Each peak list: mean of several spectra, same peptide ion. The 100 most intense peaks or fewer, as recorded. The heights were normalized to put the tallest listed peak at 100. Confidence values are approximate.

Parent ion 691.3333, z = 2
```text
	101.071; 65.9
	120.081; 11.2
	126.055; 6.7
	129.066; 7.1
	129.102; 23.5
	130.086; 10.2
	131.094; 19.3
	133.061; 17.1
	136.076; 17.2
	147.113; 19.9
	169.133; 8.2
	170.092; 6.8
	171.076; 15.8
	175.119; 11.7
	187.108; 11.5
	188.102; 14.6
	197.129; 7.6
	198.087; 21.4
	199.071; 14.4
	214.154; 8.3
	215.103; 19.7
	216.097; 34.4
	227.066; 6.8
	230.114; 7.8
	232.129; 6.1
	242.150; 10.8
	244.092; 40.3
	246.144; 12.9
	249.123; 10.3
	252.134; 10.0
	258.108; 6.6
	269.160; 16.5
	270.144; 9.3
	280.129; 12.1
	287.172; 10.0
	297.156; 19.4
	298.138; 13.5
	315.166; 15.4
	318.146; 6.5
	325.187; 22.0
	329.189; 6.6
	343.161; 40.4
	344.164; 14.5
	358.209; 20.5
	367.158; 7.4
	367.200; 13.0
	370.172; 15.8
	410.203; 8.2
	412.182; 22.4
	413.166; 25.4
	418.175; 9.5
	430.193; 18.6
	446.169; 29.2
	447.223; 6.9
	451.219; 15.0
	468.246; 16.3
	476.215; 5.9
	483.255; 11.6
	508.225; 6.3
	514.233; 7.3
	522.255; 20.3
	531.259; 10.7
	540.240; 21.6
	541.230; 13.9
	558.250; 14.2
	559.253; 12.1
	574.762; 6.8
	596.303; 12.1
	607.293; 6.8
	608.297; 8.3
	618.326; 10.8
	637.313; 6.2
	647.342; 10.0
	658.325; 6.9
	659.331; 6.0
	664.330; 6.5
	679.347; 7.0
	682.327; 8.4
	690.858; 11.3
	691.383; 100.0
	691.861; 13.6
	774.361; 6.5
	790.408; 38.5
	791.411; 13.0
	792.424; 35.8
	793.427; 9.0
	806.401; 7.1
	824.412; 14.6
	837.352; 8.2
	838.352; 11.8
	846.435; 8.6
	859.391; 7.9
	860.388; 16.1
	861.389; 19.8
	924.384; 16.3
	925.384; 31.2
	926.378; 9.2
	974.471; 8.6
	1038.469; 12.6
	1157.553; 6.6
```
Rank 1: QSVDQPV[Dioxidation]QTGYK (firm)
Modified residues: dioxidation on V7
Elemental formula: C58H92N16O23
Matched intensity: 36%
Bond coverage: 8 of 11
Taxon: Escherichia coli
Order not fixed by the main ion series: Q1-S2, P6-V7, G10-Y11
Peak assignments: a1+ = 101.07, y1-H2O+ = 129.10, y1-NH3+ = 130.09, imm(Y) = 136.08, y1+ = 147.11, a2+ = 188.10, b2-H2O+ = 198.09, b2-NH3+ = 199.07, b2+ = 216.10, a3+ = 287.17, b3-H2O+ = 297.16, b3-NH3+ = 298.14, b3+ = 315.17, VDQ internal = 343.16, VDQ internal 13C = 344.16, y3+ = 367.20, b4-H2O+ = 412.18, b4-NH3+ = 413.17, b4+ = 430.19, y4-NH3+ = 451.22, y4+ = 468.25, b5-H2O+ = 540.24, b5-NH3+ = 541.23, b5+ = 558.25, y5+ = 596.30, precursor-H2O++ = 682.33, y7-H2O+ = 806.40, y7+ = 824.41

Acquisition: Organism: Escherichia coli. Method used for fragmentation: HCD.